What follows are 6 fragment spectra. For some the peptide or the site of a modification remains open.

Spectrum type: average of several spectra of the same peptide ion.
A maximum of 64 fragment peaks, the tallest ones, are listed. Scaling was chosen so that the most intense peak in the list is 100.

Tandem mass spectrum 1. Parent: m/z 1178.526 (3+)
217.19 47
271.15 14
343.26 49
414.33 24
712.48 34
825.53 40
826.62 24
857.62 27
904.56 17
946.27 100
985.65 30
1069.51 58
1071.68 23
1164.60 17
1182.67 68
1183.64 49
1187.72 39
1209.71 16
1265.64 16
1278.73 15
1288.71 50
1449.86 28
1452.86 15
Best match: DEISSDTAIHIPQDGFTEEC[+57.0215]TSDEGWQAAVPK
Confidence in the match: 90%
Calculated mass: 3532.5576 Da | Order taken from the database: D1-H10, P12-F16, T17-C20, S22-D23, E24-A28, V30-K32
Fragment ions:
mz,ion
217.19,a2
343.26,y3
414.33,y4
904.56,y16++
985.65,y9
1069.51,b10
1164.60,b11-H2O
1182.67,b11
1183.64,b11 iso1
1187.72,y11
1288.71,y12

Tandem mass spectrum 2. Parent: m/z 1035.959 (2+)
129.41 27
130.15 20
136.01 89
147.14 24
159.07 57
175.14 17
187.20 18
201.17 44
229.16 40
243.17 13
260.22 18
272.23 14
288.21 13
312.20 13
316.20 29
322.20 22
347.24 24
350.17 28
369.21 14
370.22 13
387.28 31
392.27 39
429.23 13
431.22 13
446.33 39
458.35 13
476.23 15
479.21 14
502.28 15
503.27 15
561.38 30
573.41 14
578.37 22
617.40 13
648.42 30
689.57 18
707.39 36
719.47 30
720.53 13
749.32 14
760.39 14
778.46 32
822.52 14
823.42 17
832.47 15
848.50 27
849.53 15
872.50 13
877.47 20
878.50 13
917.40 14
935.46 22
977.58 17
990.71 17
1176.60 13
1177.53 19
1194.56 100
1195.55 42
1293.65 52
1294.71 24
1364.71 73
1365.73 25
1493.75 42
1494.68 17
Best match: DLYWEAVC[+57.0215]GEEASDWLK
Confidence in the match: 99%
Calculated mass: 2069.9041 Da | Order taken from the database: D1-L2, C8-G9
Fragment ions:
mz,ion
130.15,y1-NH3
136.01,imm Y
147.14,y1
159.07,imm W
201.17,a2
229.16,b2
243.17,y2-NH3
260.22,y2
392.27,b3
446.33,y3
561.38,y4
578.37,b4
648.42,y5
707.39,b5
719.47,y6
720.53,y6 iso1
760.39,b6-H2O
778.46,b6
848.50,y7
877.47,b7
878.50,b7 iso1
977.58,y8
1176.60,y10-H2O
1177.53,y10-NH3
1194.56,y10
1195.55,y10 iso1
1293.65,y11
1294.71,y11 iso1
1364.71,y12
1365.73,y12 iso1
1493.75,y13
1494.68,y13 iso1

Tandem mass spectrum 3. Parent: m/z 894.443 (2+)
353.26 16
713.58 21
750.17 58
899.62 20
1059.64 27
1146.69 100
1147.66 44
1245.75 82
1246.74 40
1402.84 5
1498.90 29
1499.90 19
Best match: EC[+57.0215]PGVVSC[+57.0215]ADIVALAAR
Confidence in the match: 90%
Calculated mass: 1786.8706 Da | Order taken from the database: E1-C2, P3-V5, A9-D10, I11-R17
Fragment ions:
mz,ion
713.58,y7
750.17,y15++
899.62,y9
1059.64,y10
1146.69,y11
1147.66,y11 iso1
1245.75,y12
1246.74,y12 iso1
1498.90,y15
1499.90,y15 iso1

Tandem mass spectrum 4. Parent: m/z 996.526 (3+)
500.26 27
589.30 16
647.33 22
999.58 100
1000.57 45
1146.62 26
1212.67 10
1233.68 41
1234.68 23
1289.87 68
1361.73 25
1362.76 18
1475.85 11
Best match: ADGEQKPFAQAELQLQSFPTVLLFPGR
Confidence in the match: 60%
Fragment ions:
mz,ion
500.26,y9++
589.30,y5
999.58,y9
1000.57,y9 iso1
1146.62,y10
1233.68,y11
1234.68,y11 iso1
1361.73,y12
1362.76,y12 iso1

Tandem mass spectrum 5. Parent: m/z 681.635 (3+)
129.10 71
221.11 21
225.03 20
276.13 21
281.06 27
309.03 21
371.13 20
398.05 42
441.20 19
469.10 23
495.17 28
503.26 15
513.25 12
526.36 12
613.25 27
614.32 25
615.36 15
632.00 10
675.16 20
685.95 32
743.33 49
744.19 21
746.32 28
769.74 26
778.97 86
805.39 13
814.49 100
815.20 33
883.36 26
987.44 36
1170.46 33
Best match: EGSAAAADAESAEHADGAGVEK
Confidence in the match: 99%
Calculated mass: 2041.8825 Da | Order taken from the database: E1-A5, A9-E10, S11-E13, A18-V20, E21-K22
Fragment ions:
mz,ion
129.10,y1-H2O
276.13,y2
281.06,y6++
398.05,b5-H2O
469.10,b6-H2O
503.26,y5
675.16,y7
685.95,y14++
743.33,y15++
746.32,y8
769.74,y16-H2O++
778.97,y16++
805.39,y17-H2O++
814.49,y17++
883.36,y9
1170.46,y12

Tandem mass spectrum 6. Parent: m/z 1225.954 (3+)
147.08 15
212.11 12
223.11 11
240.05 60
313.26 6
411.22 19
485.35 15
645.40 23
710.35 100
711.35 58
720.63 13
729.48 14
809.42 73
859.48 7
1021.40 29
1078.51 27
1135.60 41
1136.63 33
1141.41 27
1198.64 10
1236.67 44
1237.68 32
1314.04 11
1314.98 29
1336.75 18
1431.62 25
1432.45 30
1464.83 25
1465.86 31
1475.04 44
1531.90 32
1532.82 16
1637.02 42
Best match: EQFPILSYADFYQLAGVVAVEVTGGPDVPFHPGR
Confidence in the match: 90%
Calculated mass: 3674.8409 Da | Order taken from the database: E1-S7, Y8-A9, D10-V20, E21-V22, G25-D27, P29-R34
Fragment ions:
mz,ion
240.05,b2-H2O
485.35,b4-NH3
710.35,y6
711.35,y6 iso1
809.42,y7
1078.51,y10
1135.60,y11
1136.63,y11 iso1
1236.67,y12
1237.68,y12 iso1
1314.04,y25++
1431.62,y27++
1464.83,y14
1465.86,y28-H2O++
1475.04,y28++ or b28-H2O++

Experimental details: Taxonomy: Zea mays. MS2 fragmentation method: HCD. MS2 resolution: low (0.5 m/z tolerance).